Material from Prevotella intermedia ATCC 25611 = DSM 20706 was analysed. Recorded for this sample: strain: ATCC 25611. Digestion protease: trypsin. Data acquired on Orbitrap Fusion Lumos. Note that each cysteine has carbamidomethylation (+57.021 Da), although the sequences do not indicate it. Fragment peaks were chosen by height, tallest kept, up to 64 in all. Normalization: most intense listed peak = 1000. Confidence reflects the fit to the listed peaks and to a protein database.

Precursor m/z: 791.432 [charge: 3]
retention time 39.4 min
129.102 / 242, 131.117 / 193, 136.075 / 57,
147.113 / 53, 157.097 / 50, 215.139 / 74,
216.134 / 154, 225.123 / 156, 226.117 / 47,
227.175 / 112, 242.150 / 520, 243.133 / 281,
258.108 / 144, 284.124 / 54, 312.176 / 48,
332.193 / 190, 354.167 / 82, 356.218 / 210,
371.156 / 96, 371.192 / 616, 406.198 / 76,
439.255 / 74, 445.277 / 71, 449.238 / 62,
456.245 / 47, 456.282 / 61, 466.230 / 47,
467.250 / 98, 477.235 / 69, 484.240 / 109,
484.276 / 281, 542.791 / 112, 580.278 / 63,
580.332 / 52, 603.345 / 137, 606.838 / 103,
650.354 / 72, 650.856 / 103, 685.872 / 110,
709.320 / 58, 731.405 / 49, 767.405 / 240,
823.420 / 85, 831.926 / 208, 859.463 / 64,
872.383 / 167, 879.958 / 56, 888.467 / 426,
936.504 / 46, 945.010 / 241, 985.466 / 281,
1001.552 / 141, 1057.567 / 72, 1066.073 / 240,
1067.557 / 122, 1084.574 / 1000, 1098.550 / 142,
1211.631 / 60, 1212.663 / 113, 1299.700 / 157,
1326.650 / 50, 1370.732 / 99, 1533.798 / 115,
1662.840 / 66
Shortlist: {"IQELILEYASKPQQQGTLGQK": 0.99}
Modifications: none
Formula: C105H174N28O34
Monoisotopic mass: 2371.2747 Da
Matched intensity: 83%
Bonds covered: 16 of 20
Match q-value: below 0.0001
Residues whose order the peaks leave open: I1-Q2, P12-Q13, G16-T17, G19-Q20
Peak labels:
m/z 147.11: y1+
m/z 332.19: y3+
m/z 445.28: y4+
m/z 603.35: y6+
m/z 731.41: y7+
m/z 859.46: y8+
m/z 1084.57: y10+
m/z 542.79: y10++
m/z 1212.66: y11+
m/z 606.84: y11++
m/z 1299.70: y12+
m/z 650.35: y12++
m/z 1370.73: y13+
m/z 685.87: y13++
m/z 1533.80: y14+
m/z 767.41: y14++
m/z 1662.84: y15+
m/z 831.93: y15++
m/z 888.47: y16++
m/z 945.01: y17++
m/z 1001.55: y18++
m/z 1066.07: y19++
m/z 242.15: b2+
m/z 371.19: b3+
m/z 484.28: b4+
m/z 129.10: y1-H2O+
m/z 1067.56: y10-NH3+
m/z 823.42: y15-NH3++
m/z 879.96: y16-NH3++
m/z 936.50: y17-NH3++
m/z 1057.57: y19-NH3++
m/z 225.12: b2-NH3+
m/z 354.17: b3-NH3+
m/z 467.25: b4-NH3+
m/z 580.33: b5-NH3+
m/z 456.28: a4+
m/z 215.14: TL internal
m/z 216.13: SK internal
m/z 226.12: PQ internal
m/z 227.18: LI internal
m/z 243.13: EL internal
m/z 258.11: QE internal
m/z 356.22: ELI internal
m/z 406.20: LEY internal
m/z 477.24: LEYA internal
m/z 136.08: imm(Y)
m/z 650.86: y12++ iso1
Likely co-fragmented peptide: SPADLIIYEMHHR (2+, m/z 791.39): y2+ 312.18, b4+ 371.16, y3+ 449.24, b5+ 484.24, y4+ 580.28, y5+ 709.32, y6+ 872.38, y7+ 985.47, y8+ 1098.55, y9+ 1211.63